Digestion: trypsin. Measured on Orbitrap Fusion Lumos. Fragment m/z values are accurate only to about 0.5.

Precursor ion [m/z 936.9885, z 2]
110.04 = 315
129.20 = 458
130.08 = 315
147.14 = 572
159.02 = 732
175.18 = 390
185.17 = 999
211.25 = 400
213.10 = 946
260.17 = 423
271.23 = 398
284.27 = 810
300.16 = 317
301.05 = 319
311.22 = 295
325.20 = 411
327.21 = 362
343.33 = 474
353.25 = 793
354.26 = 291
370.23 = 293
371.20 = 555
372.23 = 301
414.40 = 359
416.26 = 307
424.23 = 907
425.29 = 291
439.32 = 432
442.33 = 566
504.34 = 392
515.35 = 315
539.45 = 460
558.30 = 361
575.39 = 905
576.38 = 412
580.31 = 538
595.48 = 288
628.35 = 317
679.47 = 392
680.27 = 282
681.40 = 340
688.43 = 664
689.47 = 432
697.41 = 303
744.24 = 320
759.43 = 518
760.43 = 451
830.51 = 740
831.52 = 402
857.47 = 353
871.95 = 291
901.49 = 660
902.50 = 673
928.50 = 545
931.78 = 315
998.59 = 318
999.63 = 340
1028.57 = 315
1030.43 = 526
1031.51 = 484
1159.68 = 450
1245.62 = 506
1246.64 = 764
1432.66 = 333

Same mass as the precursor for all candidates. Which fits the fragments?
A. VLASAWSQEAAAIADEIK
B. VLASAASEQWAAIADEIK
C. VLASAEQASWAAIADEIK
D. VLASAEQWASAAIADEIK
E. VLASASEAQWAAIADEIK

Answer: A (VLASAWSQEAAAIADEIK). The counts of b and y ions that match are 16 for A, 12 for B, 12 for C, 11 for D and 12 for E.

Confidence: 0.99
What each peak is:
147.14,y1
260.17,y2
504.34,y4
575.39,y5
688.43,y6
759.43,y7
830.51,y8
901.49,y9
1030.43,y10
1245.62,y12
213.10,b2
284.27,b3
371.20,b4
442.33,b5
628.35,b6
353.25,b4-H2O
424.23,b5-H2O
697.41,b7-H2O
185.17,a2
159.02,immonium W
425.29,b5-H2O iso1
576.38,y5 iso1
831.52,y8 iso1